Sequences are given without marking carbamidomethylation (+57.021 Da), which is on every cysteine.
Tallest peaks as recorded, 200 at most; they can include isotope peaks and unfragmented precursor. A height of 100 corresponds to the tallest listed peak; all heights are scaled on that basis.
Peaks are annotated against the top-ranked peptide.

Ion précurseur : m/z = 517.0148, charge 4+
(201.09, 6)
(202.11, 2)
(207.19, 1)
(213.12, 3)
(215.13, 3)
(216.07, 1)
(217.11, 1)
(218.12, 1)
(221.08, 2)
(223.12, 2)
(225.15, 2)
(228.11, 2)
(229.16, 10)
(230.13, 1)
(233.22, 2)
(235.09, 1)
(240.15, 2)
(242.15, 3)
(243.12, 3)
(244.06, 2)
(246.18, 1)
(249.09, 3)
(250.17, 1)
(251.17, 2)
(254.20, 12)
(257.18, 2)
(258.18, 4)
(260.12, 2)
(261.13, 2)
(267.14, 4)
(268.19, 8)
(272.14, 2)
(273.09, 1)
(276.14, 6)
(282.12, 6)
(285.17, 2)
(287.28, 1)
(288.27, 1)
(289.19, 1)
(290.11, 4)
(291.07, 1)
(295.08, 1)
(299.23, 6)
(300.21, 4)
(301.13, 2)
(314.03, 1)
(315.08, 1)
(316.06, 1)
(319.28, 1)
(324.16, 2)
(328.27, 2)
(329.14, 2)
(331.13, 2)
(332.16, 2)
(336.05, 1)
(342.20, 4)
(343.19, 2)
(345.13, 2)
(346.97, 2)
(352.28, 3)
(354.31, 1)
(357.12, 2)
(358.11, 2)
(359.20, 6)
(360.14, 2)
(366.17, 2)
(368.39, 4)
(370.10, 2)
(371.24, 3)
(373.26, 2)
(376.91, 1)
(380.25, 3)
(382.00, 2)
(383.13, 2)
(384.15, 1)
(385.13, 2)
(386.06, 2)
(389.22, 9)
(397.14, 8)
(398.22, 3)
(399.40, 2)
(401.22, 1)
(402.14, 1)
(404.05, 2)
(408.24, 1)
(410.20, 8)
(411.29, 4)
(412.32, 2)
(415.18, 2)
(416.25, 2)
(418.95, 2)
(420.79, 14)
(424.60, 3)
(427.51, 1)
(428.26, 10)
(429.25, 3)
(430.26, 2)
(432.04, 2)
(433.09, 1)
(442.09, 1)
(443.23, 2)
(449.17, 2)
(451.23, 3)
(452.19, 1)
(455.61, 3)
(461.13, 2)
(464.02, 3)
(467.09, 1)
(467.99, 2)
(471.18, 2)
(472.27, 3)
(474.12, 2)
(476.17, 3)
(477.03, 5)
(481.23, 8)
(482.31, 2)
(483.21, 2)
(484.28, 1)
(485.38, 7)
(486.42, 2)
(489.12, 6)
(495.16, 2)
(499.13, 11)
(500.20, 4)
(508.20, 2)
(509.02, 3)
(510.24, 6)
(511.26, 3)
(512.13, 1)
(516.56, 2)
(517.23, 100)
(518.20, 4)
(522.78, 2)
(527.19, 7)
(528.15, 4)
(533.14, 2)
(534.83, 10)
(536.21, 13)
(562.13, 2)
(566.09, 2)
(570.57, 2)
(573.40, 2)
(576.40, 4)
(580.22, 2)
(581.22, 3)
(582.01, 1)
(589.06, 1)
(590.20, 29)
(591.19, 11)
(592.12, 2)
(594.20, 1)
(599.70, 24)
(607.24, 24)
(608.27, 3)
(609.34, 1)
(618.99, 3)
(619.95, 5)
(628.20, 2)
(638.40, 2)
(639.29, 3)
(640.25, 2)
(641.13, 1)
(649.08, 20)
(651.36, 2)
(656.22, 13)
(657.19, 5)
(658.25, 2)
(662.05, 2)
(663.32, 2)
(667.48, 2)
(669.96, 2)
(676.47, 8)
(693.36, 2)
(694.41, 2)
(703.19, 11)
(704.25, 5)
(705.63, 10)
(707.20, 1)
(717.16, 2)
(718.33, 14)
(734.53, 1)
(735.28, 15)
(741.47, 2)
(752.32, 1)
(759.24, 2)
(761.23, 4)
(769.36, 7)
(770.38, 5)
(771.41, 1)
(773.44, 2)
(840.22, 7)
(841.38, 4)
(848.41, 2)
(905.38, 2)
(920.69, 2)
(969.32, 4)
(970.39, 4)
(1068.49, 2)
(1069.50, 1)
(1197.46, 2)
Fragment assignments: 242.15 (b2-H2O) | 260.12 (b2) | 290.11 (y2) | 352.28 (y6(2+)) | 410.20 (b4-H2O) | 420.79 (y7(2+)) | 428.26 (b4) | 429.25 (b4+i) | 485.38 (y8(2+)) | 499.13 (b9(2+)) | 510.24 (b5-NH3) | 527.19 (b5) | 533.14 (y4) | 534.83 (y9(2+)) | 590.20 (y5) | 591.19 (y5+i) | 599.70 (y10(2+)) | 639.29 (b6-NH3) | 649.08 (y11(2+)) | 656.22 (b6) | 657.19 (b6+i) | 703.19 (y6) | 704.25 (y6+i) | 705.63 (y12(2+)) | 769.36 (b7) | 840.22 (y7) | 841.38 (y7+i) | 969.32 (y8) | 1068.49 (y9) | 1069.50 (y9+i) | 1197.46 (y10)
Proposed sequence: KMPAVELVEVEHLGNEDR
Confidence in the match: confident
Mods: none
Formula: C88H145N25O30S
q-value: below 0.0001
Source protein: Deoxyuridine 5'-triphosphate nucleotidohydrolase YncF (yncF, O31801)
Taxon: Bacillus subtilis
Neutral mass: 2064.030 Da

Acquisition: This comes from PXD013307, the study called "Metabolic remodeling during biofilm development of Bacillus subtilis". Species sampled: Bacillus subtilis subsp. subtilis NCIB 3610 = ATCC 6051 = DSM 10. Recorded for this sample: strain: NCIB 3610; material: pellicle biofilm cells; time: 32 h. The proteins were cleaved with trypsin. The spectra were recorded with HCD fragmentation. The fragment scans are low resolution (about ±0.5 m/z).